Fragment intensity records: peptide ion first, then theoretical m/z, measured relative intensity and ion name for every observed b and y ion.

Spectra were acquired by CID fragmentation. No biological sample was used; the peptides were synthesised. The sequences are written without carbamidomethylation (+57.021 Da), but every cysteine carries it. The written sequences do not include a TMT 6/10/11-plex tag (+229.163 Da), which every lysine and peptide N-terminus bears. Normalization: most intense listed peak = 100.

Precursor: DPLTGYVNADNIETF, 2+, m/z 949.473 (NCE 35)
[345.197, 15] "b1"
[396.177, 9] "y3"
[509.261, 3] "y4"
[555.334, 21] "b3"
[623.304, 6] "y5"
[656.382, 21] "b4"
[713.403, 15] "b5"
[738.330, 15] "y6"
[809.368, 30] "y7"
[876.466, 51] "b6"
[923.411, 70] "y8"
[975.535, 100] "b7"
[1022.479, 18] "y9"
[1089.578, 21] "b8"
[1160.615, 33] "b9"
[1185.542, 6] "y10"
[1242.564, 9] "y11"
[1275.642, 12] "b10"
[1343.611, 12] "y12"
[1389.685, 12] "b11"
[1502.769, 33] "b12"
[1553.748, 6] "y14"
[1631.811, 12] "b13"

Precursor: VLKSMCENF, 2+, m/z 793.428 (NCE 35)
[329.239, 6] "b1"
[442.323, 4] "b2"
[443.810, 3] "b4^2"
[509.330, 5] "b5^2"
[589.346, 12] "b6^2"
[653.867, 38] "b7^2"
[710.888, 100] "b8^2"
[799.581, 3] "b3"
[886.613, 2] "b4"
[1017.653, 5] "b5"
[1144.533, 6] "y7"
[1177.684, 2] "b6"
[1257.617, 11] "y8"
[1306.726, 1] "b7"

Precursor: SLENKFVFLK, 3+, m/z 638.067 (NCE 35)
[317.202, 8] "b1"
[376.276, 38] "y1"
[430.286, 6] "b2"
[489.360, 27] "y2"
[515.818, 39] "b5^2"
[559.329, 21] "b3"
[589.353, 100] "b6^2"
[620.415, 12] "y6^2"
[673.372, 6] "b4"
[677.437, 46] "y7^2"
[712.421, 52] "b8^2"
[735.497, 28] "y4"
[741.958, 17] "y8^2"
[768.963, 30] "b9^2"
[798.500, 12] "y9^2"
[882.565, 18] "y5"
[1177.698, 3] "b6"
[1276.767, 2] "b7"
[1423.835, 2] "b8"

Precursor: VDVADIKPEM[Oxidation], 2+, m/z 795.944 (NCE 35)
[329.239, 8] "b1"
[444.266, 38] "b2"
[543.334, 15] "b3"
[600.374, 100] "b7^2"
[614.371, 8] "b4"
[713.421, 62] "b9^2"
[729.398, 85] "b5"
[749.406, 15] "y4"
[842.482, 15] "b6"
[862.491, 38] "y5"
[1048.555, 8] "y7"
[1147.623, 15] "y8"
[1199.740, 23] "b7"